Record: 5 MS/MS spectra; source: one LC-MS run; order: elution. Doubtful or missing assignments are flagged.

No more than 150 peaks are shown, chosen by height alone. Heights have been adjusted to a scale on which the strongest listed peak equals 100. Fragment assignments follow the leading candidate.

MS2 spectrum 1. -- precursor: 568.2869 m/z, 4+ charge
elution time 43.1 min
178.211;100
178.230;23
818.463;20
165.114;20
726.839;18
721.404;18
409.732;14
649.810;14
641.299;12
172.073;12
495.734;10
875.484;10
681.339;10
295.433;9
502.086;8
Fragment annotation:
y7+ 721.404
y8+ +P 818.463
y8++ 409.732
y9+ +G 875.484
b2+ +GN 172.073
b11++ 649.810
b13++ +PG 726.839
b11-NH3++ 641.299
Proposed sequence: GNAK[+114.0429]KPQEEDSPGPSTSSVLK [uncertain, 50%] / GNAKK[+114.0429]PQEEDSPGPSTSSVLK [uncertain, 40%]
The peaks do not settle the modification site.
Protein: Selenoprotein S (SELENOS, Q9BQE4)
Measured neutral mass: 2269.118 Da

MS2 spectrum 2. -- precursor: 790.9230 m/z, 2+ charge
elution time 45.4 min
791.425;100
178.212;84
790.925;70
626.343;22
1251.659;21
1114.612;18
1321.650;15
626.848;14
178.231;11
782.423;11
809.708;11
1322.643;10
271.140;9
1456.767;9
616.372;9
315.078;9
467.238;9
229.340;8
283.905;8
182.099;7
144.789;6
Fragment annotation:
y5+ 616.372
y9+ 1114.612
y10+ +H 1251.659
y10++ 626.343
b3+ +SK[+114.0429]H 467.238
b10+ 1321.650
parent-NH3++ 782.423
parent++ 790.925
y10++ iso1 626.848
parent++ iso1 791.425
b10+ iso1 1322.643
Proposed sequence: SK[+114.0429]HLQEQLNELK [probable, 90%]
Explained intensity: 65%
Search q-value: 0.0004
Protein: Merlin (NF2, P35240)
Measured neutral mass: 1579.831 Da
Order not fixed by the main ion series: S1-K2, L4-Q7, L8-E10, L11-K12

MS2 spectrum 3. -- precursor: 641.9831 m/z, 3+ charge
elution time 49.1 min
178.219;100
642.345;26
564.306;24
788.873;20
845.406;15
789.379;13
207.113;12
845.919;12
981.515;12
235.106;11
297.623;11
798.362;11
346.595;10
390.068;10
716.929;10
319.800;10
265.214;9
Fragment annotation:
y12++ 788.873
y13++ +L 845.406
b2+ +YA 235.106
b7+ 798.362
a2+ 207.113
y12++ iso1 789.379
Proposed sequence: YALYDATYETKESK[+114.0429]K [outside chance, 30%] / YALYDATYETK[+114.0429]ESKK [outside chance, 25%]
The peaks do not settle the modification site.
Measured neutral mass: 1922.927 Da

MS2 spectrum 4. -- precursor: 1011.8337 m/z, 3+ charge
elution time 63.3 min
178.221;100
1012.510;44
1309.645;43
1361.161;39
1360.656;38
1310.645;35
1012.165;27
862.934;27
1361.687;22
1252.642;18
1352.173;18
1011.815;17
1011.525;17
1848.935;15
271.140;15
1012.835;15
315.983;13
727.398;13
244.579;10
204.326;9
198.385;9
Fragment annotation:
y6+ 727.398
y11+ 1309.645
y24++ 1360.656
b15++ 862.934
y11+ iso1 1310.645
y24++ iso1 1361.161
Proposed sequence: AK[+114.0429]DTSSEEVNLSHIVPC[+57.0215]EPVPEEKPK [uncertain, 60%]
Measured neutral mass: 3032.479 Da

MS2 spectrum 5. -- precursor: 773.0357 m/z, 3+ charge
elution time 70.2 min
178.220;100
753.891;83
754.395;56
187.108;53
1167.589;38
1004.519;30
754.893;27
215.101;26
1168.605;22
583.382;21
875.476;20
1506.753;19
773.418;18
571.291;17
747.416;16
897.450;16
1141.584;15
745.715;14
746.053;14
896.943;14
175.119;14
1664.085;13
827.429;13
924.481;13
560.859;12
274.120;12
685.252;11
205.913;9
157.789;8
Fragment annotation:
y1+ +R 175.119
y6+ 747.416
y7+ +Q 875.476
y8+ +E 1004.519
y9+ +Y 1167.589
y11++ +PK[+114.0429] 753.891
y14++ +DGN 896.943
b2+ +DV 215.101
a2+ 187.108
y11++ iso1 754.395
y11++ iso2 754.893
y14++ iso1 897.450
Proposed sequence: DVFYDGNPK[+114.0429]YEQC[+57.0215]TVVLR [probable, 90%]
Explained intensity: 54%
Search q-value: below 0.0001
Protein: Protein adenylyltransferase SelO, mitochondrial (SELENOO, Q9BVL4)
Measured neutral mass: 2316.085 Da
Order not fixed by the main ion series: D1-V2, F3-Y4, D5-N7, P8-K9, C13-L17

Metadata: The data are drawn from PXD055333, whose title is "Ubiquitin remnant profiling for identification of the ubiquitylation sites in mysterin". In terms of species, the sample is from Homo sapiens. The study maps ubiquitylation sites in the ubiquitin ligase mysterin by ubiquitin remnant (K-ε-GG) profiling. HEK293T cells transiently expressed FLAG-tagged wild-type mysterin or its RING finger, RZ finger, ATPase, or combined mutants, or an empty mock control, each in duplicate. Experimental condition: strain: HEK293T; material: cells; extract: K-ε-GG ubiquitin remnant peptide enrichment. Protein digestion was performed with trypsin. Setup: Orbitrap Fusion Lumos, HCD.